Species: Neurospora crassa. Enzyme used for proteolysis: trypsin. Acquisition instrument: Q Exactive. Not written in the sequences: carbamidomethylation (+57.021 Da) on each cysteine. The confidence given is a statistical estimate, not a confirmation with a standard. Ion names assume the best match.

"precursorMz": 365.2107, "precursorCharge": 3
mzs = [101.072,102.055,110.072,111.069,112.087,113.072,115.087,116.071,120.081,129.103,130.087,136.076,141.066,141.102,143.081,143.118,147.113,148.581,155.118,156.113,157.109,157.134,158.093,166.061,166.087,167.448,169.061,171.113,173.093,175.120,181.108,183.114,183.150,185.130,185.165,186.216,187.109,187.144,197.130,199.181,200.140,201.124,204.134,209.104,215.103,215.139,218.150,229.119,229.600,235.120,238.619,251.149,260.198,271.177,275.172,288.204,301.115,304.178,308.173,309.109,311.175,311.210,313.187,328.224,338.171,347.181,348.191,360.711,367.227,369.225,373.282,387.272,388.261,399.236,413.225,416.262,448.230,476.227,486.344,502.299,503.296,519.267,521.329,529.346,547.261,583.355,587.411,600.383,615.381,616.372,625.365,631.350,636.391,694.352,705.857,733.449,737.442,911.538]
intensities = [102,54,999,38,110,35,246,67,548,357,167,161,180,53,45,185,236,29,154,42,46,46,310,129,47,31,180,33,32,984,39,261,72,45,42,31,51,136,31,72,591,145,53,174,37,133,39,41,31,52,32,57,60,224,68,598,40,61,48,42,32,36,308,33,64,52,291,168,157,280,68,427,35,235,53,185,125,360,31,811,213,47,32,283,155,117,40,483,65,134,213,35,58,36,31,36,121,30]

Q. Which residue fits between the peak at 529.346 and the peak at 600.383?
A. The gap comes to 71.037. The residue that fits is alanine (A), residue mass 71.037.

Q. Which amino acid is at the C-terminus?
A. Arginine (R).

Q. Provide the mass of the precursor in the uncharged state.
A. First m/z − 1.00728, then × 3: 1092.610 Da.

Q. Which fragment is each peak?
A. {"y1 +R": 175.120, "y2 +L": 288.204, "y3 +Q": 416.262, "y4 +L": 529.346, "y5 +A": 600.383, "y6 +H": 737.442, "y6²⁺": 369.225, "y1-H2O": 157.109, "y1-NH3": 158.093, "y2-NH3": 271.177, "y3-NH3": 399.236, "y5-NH3": 583.355, "y6-NH3²⁺": 360.711, "b2-H2O": 169.061, "b5-H2O": 476.227, "b5-H2O²⁺": 238.619, "b6-H2O": 547.261, "a1": 102.055, "int(GIH)": 308.173, "int(ALQ)": 313.187, "Q immonium": 101.072, "H immonium": 110.072, "R-NH3 immonium": 112.087}

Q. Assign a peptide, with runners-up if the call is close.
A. EGGIHALQLR (prob. 99%)

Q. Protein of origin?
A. BolA domain-containing protein (NCU02108, Q7SDM5), residues 128 to 137.

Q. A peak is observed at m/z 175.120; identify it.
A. At m/z 175.120: y1, corresponding to the last residue (R), charge 1+.

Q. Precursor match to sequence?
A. The calculated m/z comes out at 365.2086, for an error of +5.7 ppm.

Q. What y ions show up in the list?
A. y1, y2, y3, y4, y5 and y6.